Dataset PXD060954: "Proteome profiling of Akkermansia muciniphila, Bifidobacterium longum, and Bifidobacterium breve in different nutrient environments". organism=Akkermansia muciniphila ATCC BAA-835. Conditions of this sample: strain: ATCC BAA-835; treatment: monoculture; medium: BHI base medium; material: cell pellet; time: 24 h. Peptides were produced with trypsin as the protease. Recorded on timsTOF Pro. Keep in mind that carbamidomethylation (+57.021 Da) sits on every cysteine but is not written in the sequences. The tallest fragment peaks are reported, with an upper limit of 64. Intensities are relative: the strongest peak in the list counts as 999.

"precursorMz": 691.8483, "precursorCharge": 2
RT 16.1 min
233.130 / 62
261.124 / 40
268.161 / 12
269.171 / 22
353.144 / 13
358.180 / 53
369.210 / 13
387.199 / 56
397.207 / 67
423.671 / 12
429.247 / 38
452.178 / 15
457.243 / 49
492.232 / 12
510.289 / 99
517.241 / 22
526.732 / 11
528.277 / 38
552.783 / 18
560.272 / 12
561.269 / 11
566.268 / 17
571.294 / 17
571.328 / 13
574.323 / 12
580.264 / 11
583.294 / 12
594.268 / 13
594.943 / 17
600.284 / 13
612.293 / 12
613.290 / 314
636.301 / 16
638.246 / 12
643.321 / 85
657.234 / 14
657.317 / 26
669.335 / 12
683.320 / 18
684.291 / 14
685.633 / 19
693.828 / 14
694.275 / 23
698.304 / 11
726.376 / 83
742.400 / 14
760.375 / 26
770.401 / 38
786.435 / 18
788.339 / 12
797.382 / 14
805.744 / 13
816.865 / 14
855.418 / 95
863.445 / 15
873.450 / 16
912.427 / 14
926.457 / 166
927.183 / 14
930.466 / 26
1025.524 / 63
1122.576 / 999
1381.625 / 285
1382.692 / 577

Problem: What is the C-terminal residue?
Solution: It is arginine (R).

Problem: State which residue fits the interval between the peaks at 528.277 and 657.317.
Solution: The interval measures 129.040 and matches glutamate (E), residue mass 129.043.

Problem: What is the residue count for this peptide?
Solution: It has 12 residues.

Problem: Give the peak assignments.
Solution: 233.130 (a(2)); 261.124 (b(2)); 358.180 (b(3)); 387.199 (y(3)); 397.207 (int. PVAE); 429.247 (a(4)); 457.243 (b(4)); 510.289 (int. PVAEI); 528.277 (b(5)); 552.783 (y(10)-H2O 2+); 613.290 (y(5)); 643.321 (y(11) 2+); 657.317 (b(6)); 726.376 (y(6)); 770.401 (b(7)); 855.418 (y(7)); 926.457 (y(8)); 1025.524 (y(9)); 1122.576 (y(10)); 1382.692 (precursor)

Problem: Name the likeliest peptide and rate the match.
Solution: PYPVAEIPEPDR, probability 99%